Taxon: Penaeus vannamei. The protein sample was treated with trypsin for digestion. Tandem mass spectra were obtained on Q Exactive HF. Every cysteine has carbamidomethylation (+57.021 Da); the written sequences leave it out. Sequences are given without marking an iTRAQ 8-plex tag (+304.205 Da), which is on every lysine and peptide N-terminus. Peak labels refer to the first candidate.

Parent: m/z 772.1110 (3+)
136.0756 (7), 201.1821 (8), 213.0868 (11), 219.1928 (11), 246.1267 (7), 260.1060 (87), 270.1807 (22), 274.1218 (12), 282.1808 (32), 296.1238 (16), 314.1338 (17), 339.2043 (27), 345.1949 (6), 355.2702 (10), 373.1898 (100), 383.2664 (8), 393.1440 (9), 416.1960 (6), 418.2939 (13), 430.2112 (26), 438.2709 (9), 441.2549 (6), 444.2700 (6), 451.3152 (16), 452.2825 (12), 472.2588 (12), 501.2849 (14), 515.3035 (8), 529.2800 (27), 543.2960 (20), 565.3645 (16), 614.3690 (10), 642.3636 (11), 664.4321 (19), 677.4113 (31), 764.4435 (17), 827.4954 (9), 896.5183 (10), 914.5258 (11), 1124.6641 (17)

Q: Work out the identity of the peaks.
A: y3 at 677.4113, b3 at 664.4321, y4 at 764.4435, b7 at 1124.6641, internal PDT at 314.1338, b2 at 565.3645, internal PDT-H2O at 296.1238, y1 at 451.3152, b1 at 418.2939, b5 at 914.5258, b5-H2O at 896.5183, b4 at 827.4954, Imm-Y at 136.0756

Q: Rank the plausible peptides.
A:
#1 LFVYSPIPDTLSPEK (99%)

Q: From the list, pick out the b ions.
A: b1, b2, b3, b4, b5 and b7.

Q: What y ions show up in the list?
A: y1, y3 and y4.

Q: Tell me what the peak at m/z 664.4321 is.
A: The m/z 664.4321 peak is b3, meaning the first 3 residues (LFV), charge 1+.

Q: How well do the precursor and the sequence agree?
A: The m/z should be 772.1100 in theory, so the error is +1.3 ppm.